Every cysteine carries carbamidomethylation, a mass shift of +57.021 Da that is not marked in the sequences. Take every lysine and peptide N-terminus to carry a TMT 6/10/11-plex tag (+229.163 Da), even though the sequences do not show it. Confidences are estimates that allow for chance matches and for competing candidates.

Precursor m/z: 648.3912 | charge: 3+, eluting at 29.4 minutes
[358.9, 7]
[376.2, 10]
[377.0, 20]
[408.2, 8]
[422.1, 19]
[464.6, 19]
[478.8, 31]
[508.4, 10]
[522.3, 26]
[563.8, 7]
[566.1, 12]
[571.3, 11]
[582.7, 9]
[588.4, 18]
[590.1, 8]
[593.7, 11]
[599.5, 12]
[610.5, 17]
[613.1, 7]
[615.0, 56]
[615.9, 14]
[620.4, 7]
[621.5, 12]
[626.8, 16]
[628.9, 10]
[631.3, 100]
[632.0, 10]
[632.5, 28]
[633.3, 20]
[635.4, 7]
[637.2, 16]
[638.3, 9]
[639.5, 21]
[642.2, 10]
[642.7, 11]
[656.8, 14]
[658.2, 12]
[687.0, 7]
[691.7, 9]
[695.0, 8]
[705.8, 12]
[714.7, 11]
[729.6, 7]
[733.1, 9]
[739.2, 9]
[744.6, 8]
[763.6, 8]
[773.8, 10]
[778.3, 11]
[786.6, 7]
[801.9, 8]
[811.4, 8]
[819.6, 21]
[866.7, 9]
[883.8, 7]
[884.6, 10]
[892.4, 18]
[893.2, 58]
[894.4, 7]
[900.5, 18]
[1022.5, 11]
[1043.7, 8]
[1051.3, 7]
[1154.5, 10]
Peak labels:
- 631.3: y5+
- 900.5: y8+
- 615.0: y11++
- 658.2: b2+
- 478.8: b5++
- 1043.7: b6+
- 522.3: b6++
- 599.5: b8++
- 656.8: b9++
- 705.8: b10++
- 811.4: b12++
Candidates, best first: {"KAGQLSPGDPVLFR": "99%"}
Calculated mass: 1942.1406 Da
Precursor error: +5.8 ppm
Source protein: Intermembrane transport protein PqiB (pqiB, P43671)
Precursor neutral mass: 1942.152 Da

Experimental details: Source species: Escherichia coli. Experimental condition: strain: DH5-alpha; material: cell lysate digest; medium: LB broth. The enzyme used for digestion was trypsin. Data were collected with CID fragmentation on Orbitrap Fusion. Fragment masses are of low resolution, good to about 0.5 m/z.